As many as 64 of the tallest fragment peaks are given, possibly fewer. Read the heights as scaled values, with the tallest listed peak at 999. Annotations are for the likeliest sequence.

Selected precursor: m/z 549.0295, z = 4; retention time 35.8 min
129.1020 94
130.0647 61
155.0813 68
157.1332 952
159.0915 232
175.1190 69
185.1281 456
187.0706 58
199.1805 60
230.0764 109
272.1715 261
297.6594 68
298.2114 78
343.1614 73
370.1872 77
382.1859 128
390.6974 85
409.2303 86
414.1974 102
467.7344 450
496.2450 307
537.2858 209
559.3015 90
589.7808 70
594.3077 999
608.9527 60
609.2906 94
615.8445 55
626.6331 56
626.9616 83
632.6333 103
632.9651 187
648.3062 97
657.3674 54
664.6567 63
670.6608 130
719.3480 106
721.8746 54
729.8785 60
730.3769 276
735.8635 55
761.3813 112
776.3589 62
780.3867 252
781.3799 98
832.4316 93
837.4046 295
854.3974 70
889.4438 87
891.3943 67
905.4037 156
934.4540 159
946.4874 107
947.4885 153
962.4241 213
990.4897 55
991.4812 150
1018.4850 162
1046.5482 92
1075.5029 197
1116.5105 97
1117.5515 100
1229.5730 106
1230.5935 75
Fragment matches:
y1 +R 175.1190
y2 +P 272.1715
y3 +H 409.2303
y5 +GA 537.2858
y6 +G 594.3077
y6++ 297.6594
y7 +W 780.3867
y7++ 390.6974
y8 +G 837.4046
y9 +P 934.4540
y9++ 467.7344
y10 +G 991.4812
y10++ 496.2450
y18+++ 608.9527
y19+++ +A 632.6333
b2 +AL 185.1281
b3 +I 298.2114
y7-NH3++ 382.1859
a2 157.1332
internal GP 155.0813
internal GE 187.0706
imm W 159.0915
y18+++ 13C 609.2906
y19+++ 13C 632.9651
Peptide call: ALIAARYGEAGEGPGWGGAHPR
Reliability: 99%
Modifications: none | Chemical formula: C97H145N31O28 | Monoisotopic mass: 2192.0875 Da | Intensity explained: 60% | Protein: Valine--tRNA ligase (VARS1, P26640) | Organism: Homo sapiens

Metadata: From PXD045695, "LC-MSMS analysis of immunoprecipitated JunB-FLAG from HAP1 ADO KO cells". The sample is from Homo sapiens. The study asks whether N-terminal cysteine proteins are acetylated by NatA or oxidised by the oxygen-sensing enzyme ADO. Here, FLAG-tagged JunB was immunoprecipitated from ADO knockout HAP1 cells treated with control siRNA or siRNA against NAA10 or NAA20, with two biological replicates each. The JunB N-terminal acetylation status was then determined by LC-MS/MS. Sample details: strain: HAP1; material: cells; genotype: ADO knockout, transfected with JUNB-FLAG plasmid; health: chronic myelogenous leukemia derived cell line; treatment: non-targeting control siRNA; dose: 25 nM siRNA; medium: IMDM; extract: JUNB-FLAG immunoprecipitation (Flag-Trap), Arg-C digest. These are HCD spectra acquired on Orbitrap Eclipse.